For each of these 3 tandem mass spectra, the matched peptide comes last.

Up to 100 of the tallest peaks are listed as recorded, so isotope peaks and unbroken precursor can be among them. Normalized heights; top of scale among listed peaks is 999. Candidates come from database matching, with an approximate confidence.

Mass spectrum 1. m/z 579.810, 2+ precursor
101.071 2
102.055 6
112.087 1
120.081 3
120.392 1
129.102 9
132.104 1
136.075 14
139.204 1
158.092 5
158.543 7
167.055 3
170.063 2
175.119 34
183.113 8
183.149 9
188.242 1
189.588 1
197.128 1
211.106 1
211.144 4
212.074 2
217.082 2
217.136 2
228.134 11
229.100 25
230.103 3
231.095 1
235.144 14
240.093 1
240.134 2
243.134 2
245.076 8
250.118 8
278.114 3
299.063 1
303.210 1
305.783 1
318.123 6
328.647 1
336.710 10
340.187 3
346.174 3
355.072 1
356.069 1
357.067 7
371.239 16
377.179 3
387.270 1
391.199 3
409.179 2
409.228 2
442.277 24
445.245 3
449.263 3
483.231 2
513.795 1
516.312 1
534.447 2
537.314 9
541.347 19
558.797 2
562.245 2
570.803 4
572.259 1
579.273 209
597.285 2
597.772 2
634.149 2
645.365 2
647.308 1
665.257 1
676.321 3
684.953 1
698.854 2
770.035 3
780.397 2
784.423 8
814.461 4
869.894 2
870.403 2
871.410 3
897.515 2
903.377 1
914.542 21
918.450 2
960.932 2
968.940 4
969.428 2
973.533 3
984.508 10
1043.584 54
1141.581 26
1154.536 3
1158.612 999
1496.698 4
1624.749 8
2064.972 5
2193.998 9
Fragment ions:
mz,ion
175.119,y1 +R
387.270,y3 +VL
516.312,y4 +E
336.710,y5 2+ +R
914.542,y7 +IE
1043.584,y8 +E
245.076,b2 +DE
871.410,b7
984.508,b8 +L
158.092,y1-NH3
897.515,y7-NH3
449.263,y7-NH3 2+
217.082,a2
570.803,p-H2O 2+
1158.612,p
102.055,imm(E)
112.087,imm(R-NH3)
Top hit: DEIEREVLR - 90%

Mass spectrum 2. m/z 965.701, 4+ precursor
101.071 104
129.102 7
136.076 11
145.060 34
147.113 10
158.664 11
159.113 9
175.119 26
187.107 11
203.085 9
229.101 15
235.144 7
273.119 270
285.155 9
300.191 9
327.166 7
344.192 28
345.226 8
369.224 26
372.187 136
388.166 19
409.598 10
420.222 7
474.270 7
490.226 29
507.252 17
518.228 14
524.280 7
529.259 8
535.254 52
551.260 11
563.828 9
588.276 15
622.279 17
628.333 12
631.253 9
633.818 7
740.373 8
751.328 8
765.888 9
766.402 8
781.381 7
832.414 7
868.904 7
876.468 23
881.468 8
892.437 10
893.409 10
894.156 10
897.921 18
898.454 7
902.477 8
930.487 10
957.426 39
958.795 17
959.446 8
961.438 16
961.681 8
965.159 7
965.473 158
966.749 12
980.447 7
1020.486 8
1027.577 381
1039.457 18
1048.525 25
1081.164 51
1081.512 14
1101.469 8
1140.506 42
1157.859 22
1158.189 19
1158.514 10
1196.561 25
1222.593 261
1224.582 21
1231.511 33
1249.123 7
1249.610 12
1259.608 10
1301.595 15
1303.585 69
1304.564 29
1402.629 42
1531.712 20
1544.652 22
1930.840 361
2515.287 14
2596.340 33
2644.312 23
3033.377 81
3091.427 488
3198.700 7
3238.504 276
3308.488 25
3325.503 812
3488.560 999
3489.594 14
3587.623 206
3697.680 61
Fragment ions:
mz,ion
147.113,y1 +K
1027.577,y9
563.828,y10 2+ +V
765.888,y14 2+
958.795,y27 3+
3091.427,y29 +GC[Carbamidomethyl]
3238.504,y30 +F
3325.503,y31 +S
3488.560,y32 +Y
3587.623,y33 +V
1196.561,y33 3+
145.060,b2 +SG
273.119,b3 +Q
372.187,b4 +V
535.254,b5 +Y
622.279,b6 +S
129.102,y1-H2O
628.333,y5-H2O
3308.488,y31-NH3
3697.680,y34-H2O
518.228,b5-NH3
344.192,a4
961.438,p-NH3 4+
159.113,int. SV-CO
187.107,int. SV
285.155,int. GQV
101.071,imm(Q)
136.076,imm(Y)
961.681,p-NH3 4+ 13C
Top hit: SGQVYSFGC[Carbamidomethyl]NDEGALGRDTSVEGSEMVPGKVELQEK - 90%

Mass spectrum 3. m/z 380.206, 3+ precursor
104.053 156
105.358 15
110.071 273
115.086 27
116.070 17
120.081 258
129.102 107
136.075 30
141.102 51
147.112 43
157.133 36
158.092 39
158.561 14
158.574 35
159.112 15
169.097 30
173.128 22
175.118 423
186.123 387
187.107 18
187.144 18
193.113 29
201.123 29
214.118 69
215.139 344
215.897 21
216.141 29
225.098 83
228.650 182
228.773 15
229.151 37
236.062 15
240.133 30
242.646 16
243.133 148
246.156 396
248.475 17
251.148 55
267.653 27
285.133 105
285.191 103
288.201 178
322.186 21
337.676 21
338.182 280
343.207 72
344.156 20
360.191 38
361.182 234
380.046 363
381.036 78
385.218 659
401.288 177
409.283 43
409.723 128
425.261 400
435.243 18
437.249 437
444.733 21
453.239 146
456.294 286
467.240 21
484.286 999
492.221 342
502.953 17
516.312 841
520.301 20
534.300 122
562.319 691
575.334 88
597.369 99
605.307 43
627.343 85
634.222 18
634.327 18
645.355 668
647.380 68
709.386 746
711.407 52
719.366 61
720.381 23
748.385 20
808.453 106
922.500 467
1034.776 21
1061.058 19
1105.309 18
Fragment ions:
mz,ion
175.118,y1 +R
246.156,y2 +A
361.182,y3 +D
492.221,y4 +M
605.307,y5 +L
225.098,b2 +SH
338.182,b3 +L
437.249,b4 +V
534.300,b5 +P
267.653,b5 2+
647.380,b6 +L
158.092,y1-NH3
344.156,y3-NH3
104.053,imm(M)
110.071,imm(H)
Top hit: SHLVPLMDAR - 99%

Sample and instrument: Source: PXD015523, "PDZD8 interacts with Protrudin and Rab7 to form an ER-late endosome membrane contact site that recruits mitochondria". The sample was taken from Homo sapiens. DSP-crosslinked HCT116 lysates; antibody pull-down on protein G magnetic beads, on-column trypsin digestion, C18 StageTips; 50 cm PepMap column, 140 min gradient, Q Exactive Plus, data-dependent top-10 HCD; MaxQuant/Andromeda peak lists. The digesting enzyme was trypsin. Acquisition instrument: Q Exactive Plus. Where isotope peaks gave a fragment's charge, it was converted to its singly charged m/z.